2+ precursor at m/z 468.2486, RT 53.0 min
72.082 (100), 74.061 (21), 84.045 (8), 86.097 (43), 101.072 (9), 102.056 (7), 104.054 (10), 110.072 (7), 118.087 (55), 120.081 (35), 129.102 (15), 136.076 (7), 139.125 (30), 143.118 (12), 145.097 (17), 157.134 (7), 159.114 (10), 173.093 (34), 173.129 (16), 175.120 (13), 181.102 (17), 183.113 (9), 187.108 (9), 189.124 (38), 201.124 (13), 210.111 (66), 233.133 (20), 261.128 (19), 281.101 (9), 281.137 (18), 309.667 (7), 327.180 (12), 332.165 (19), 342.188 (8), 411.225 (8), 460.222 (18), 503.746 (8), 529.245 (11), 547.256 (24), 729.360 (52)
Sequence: M(ox)IAQSVTAV, high, 99%
Modified residues: oxidation on M1
Formula: C39H70N10O14S
Intensity explained: 66%
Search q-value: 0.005
Protein match: ADP/ATP translocase 1 (SLC25A4, P12235)
Protein positions: 215-223
Taxon: Homo sapiens
Residues whose order the peaks leave open: M1-I2, V6-T7
Assignments: 118.087 y1; 189.124 y2; 261.128 b2; 332.165 b3; 460.222 b4; 547.256 b5; 529.245 b5-H2O; 729.360 b7-H2O; 233.133 a2; 145.097 internal-TA-CO; 159.114 internal-SV-CO; 173.093 internal-TA; 173.129 internal-VT-CO; 183.113 internal-VT-H2O; 187.108 internal-SV; 201.124 internal-VT; 72.082 Imm-V; 74.061 Imm-T; 84.045 Imm-Q-NH3; 86.097 Imm-L/I; 101.072 Imm-Q; 104.054 Imm-M

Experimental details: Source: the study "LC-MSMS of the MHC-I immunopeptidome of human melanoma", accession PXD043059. The sample was taken from Homo sapiens. Keep in mind that nobody digested this sample with a protease before measuring it. Instrument = orbitrap.